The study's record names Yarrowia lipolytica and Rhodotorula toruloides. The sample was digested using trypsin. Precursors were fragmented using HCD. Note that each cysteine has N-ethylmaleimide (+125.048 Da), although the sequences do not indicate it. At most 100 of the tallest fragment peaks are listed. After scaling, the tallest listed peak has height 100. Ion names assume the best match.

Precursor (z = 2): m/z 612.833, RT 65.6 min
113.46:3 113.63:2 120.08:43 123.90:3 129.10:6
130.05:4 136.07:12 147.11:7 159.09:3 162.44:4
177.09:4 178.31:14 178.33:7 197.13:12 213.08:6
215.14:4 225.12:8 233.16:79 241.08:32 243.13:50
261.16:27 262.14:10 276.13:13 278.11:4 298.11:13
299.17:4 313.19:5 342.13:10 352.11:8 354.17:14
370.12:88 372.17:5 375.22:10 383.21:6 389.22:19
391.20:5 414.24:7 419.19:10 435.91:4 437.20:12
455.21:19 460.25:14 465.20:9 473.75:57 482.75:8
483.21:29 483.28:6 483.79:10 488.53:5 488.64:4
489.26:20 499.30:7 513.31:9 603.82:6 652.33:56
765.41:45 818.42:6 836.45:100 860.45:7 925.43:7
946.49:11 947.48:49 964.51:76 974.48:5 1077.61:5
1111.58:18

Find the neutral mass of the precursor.
A neutral mass of 1223.651 Da follows from (m/z − 1.00728) × 2.

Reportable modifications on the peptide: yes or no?
No reportable modification.

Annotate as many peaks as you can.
{"147.11": "y1 +K", "262.14": "y2 +D", "375.22": "y3 +L", "489.26": "y4 +N", "652.33": "y5 +Y", "765.41": "y6 +I", "383.21": "y6^2", "836.45": "y7 +A", "964.51": "y8 +Q", "482.75": "y8^2", "1111.58": "y9 +F", "261.16": "b2 +LF", "389.22": "b3 +Q", "460.25": "b4 +A", "129.10": "y1-H2O", "947.48": "y8-NH3", "473.75": "y8-H2O^2", "946.49": "b8-NH3", "233.16": "a2", "276.13": "int FQ", "278.11": "int YN", "313.19": "int QAI", "391.20": "int IYN", "120.08": "F immonium", "136.07": "Y immonium"}

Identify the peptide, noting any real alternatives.
LFQAIYNLDK 99%

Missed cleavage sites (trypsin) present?
None were missed.

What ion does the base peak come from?
mz=836.45; ion=y7; description=the last 7 residues (AIYNLDK), charge 1+

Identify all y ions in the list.
y1, y2, y3, y4, y5, y6, y7, y8 and y9.